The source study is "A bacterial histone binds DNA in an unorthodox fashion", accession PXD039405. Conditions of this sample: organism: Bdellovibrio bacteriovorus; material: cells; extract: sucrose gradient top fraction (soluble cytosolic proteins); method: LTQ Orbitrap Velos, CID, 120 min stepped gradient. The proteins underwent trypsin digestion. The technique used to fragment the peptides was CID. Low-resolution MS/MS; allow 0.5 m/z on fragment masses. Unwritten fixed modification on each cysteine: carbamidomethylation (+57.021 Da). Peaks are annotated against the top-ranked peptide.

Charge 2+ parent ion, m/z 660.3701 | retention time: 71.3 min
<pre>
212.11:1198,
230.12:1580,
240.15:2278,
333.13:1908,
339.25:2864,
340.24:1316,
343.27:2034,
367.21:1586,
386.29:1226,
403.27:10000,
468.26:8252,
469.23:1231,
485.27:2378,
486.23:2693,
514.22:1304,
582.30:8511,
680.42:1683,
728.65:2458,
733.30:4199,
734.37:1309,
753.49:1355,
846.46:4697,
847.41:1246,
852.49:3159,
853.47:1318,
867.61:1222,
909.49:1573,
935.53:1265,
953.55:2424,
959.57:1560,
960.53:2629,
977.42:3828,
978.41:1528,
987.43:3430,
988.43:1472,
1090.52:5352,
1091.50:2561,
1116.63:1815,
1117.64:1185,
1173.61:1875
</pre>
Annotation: 367.21 y3, 468.26 y4, 469.23 y4 iso1, 680.42 y6, 753.49 b7, 852.49 b8, 853.47 b8 iso1, 935.53 b9-H2O, 953.55 b9, 1116.63 b10, 1117.64 b10 iso1, 1173.61 b11
Peptide matches: {"TGIRPDLVTYGK": 0.99}
PTMs: none | Elemental formula: C59H98N16O18 | Mass error: +0.9 ppm | Backbone bonds with an ion: 6 of 11 | From protein: Glutamate-1-semialdehyde 2,1-aminomutase (hemL, Q6MHT9) | Neutral mass: 1318.726 Da | Residues the ladder does not order: T1-D6